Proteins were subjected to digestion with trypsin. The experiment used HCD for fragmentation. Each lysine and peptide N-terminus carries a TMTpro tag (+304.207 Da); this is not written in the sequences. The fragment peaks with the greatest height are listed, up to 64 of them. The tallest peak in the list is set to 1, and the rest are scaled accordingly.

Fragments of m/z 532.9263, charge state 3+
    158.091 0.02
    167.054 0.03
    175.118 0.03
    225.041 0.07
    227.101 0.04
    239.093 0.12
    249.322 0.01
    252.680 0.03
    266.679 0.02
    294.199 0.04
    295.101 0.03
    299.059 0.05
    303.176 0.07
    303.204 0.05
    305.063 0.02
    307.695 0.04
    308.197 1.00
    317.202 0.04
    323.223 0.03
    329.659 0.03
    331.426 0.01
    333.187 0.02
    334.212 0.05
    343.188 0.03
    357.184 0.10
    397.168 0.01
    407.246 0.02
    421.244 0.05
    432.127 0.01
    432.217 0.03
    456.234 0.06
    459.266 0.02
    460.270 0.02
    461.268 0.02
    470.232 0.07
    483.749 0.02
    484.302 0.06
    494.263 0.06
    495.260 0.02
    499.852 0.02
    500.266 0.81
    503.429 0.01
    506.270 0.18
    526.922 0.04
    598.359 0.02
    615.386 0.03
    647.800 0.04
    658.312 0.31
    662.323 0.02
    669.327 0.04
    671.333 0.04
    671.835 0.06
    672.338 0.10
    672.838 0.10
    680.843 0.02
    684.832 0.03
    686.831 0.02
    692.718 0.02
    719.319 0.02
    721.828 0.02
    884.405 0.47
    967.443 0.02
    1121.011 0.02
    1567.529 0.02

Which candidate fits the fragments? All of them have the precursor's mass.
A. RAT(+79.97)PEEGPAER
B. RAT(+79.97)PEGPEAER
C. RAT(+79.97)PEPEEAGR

Best fit: C

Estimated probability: 0.99
Annotation: 175.118: y1 | 303.176: y3 | 432.217: y4 | 658.312: y6 | 329.659: y6^2+ | 884.405: y8 | 266.679: b2^2+ | 357.184: b3^2+ | 470.232: b5^2+ | 647.800: b8^2+ | 158.091: y1-NH3 | 967.443: y9-H3PO4 | 615.386: b3-H3PO4 | 308.197: b3-H3PO4^2+ | 421.244: b5-H3PO4^2+ | 500.266: p-H3PO4^3+ | 526.922: p-H2O^3+ | 227.101: internal PE